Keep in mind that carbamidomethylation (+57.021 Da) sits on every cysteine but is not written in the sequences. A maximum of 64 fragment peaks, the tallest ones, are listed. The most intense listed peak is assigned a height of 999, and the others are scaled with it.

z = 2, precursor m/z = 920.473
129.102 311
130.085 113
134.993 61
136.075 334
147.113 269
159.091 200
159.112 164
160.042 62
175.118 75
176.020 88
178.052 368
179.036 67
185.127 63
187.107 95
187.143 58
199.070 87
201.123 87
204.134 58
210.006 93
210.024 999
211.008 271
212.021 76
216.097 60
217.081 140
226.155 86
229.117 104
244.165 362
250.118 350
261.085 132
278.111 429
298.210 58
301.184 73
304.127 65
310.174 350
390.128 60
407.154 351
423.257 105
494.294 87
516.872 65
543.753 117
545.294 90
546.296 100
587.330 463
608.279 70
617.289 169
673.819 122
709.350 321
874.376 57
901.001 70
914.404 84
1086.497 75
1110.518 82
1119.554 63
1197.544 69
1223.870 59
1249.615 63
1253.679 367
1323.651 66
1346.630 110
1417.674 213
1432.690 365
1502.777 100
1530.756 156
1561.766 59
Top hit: NDIHRYDATFIAIYK
Probability correct: 99%
Also possible: none close
Modifications: none
Molecular formula: C85H126N22O24
Monoisotopic mass: 1838.9315 Da
Matched intensity: 29%
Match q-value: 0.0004
Observed mass: 1838.931 Da
Peak assignments:
129.102 311 y1-H2O+
130.085 113 y1-NH3+
134.993 61 ?
136.075 334 Y immonium
147.113 269 y1+
159.091 200 ?
159.112 164 ?
160.042 62 ?
175.118 75 ?
176.020 88 ?
178.052 368 ?
179.036 67 ?
185.127 63 ?
187.107 95 ?
187.143 58 ?
199.070 87 ?
201.123 87 ?
204.134 58 ?
210.006 93 ?
210.024 999 ?
211.008 271 ?
212.021 76 ?
216.097 60 ?
217.081 140 ?
226.155 86 ?
229.117 104 ?
244.165 362 ?
250.118 350 ?
261.085 132 ?
278.111 429 ?
298.210 58 int(IAI)
301.184 73 ?
304.127 65 ?
310.174 350 y2+
390.128 60 ?
407.154 351 ?
423.257 105 y3+
494.294 87 y4+
516.872 65 ?
543.753 117 b9++
545.294 90 ?
546.296 100 ?
587.330 463 ?
608.279 70 b10-H2O++
617.289 169 b10++
673.819 122 b11++
709.350 321 b12++
874.376 57 ?
901.001 70 ?
914.404 84 b7+
1086.497 75 b9+
1110.518 82 ?
1119.554 63 ?
1197.544 69 ?
1223.870 59 ?
1249.615 63 ?
1253.679 367 ?
1323.651 66 ?
1346.630 110 b11+
1417.674 213 b12+
1432.690 365 ?
1502.777 100 ?
1530.756 156 b13+
1561.766 59 ?

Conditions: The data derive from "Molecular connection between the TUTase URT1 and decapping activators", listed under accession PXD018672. Origin (species): Arabidopsis thaliana. Digestion protease: trypsin.